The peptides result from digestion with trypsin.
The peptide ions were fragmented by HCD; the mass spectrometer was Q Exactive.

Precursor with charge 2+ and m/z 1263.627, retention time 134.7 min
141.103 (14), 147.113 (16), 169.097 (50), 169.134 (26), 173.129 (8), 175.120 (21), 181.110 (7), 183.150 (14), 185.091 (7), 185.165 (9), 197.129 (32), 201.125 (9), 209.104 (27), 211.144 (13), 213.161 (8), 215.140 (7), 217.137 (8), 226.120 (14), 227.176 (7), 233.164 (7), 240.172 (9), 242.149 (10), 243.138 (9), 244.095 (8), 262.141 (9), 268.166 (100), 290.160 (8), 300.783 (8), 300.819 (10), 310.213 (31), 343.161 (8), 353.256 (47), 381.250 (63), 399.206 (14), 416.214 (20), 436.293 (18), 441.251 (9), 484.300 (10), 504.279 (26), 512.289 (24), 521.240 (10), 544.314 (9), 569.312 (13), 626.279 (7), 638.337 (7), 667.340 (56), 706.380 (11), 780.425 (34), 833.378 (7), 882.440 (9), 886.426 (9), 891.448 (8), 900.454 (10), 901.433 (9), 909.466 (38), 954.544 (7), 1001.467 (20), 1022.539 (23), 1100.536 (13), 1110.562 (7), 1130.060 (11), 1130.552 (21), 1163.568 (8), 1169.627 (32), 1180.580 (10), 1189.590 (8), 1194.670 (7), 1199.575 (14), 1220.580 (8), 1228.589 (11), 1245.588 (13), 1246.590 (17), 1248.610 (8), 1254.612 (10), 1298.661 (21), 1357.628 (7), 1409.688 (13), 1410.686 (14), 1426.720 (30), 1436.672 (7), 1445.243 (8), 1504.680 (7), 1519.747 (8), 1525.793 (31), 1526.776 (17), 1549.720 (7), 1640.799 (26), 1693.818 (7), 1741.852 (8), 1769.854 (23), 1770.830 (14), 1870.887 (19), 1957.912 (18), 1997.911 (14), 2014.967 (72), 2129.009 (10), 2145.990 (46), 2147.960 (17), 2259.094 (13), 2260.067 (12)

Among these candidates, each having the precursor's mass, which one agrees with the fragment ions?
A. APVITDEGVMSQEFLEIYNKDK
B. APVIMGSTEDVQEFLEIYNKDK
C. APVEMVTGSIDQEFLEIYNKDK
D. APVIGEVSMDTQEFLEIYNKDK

It is B, APVIMGSTEDVQEFLEIYNKDK.

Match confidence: confident
Assigned peaks: 268.17 -> b3, 2014.97 -> y17, 381.25 -> b4, 667.34 -> y5, 169.10 -> b2, 353.26 -> a4, 2145.99 -> y18, 909.47 -> y7, 780.43 -> y6, 1169.63 -> y9, 197.13 -> PV internal, 1525.79 -> y12, 310.21 -> PVI internal, 1426.72 -> y11, 169.13 -> PV-CO internal, 1640.80 -> y13, 504.28 -> y4, 512.29 -> b5, 1022.54 -> y8, 1769.85 -> y14, 1298.66 -> y10, 1130.55 -> y19²⁺ iso1, 1001.47 -> b10, 1870.89 -> y15, 1957.91 -> y16, 147.11 -> y1, 1997.91 -> y17-NH3, 1410.69 -> y11-NH3 iso1, 141.10 -> a2, 569.31 -> b6, 2259.09 -> y19, 1409.69 -> y11-NH3, 1100.54 -> b11, 1228.59 -> b12, 1130.06 -> y19²⁺, 2129.01 -> y18-NH3, 1254.61 -> precursor-H2O²⁺, 185.17 -> VI-CO internal, 441.25 -> PVIM internal, 886.43 -> b9, 262.14 -> y2, 240.17 -> a3, 891.45 -> y7-H2O, 213.16 -> VI internal, 343.16 -> DVQ internal, 638.34 -> b7-H2O, 1504.68 -> b14, 1357.63 -> b13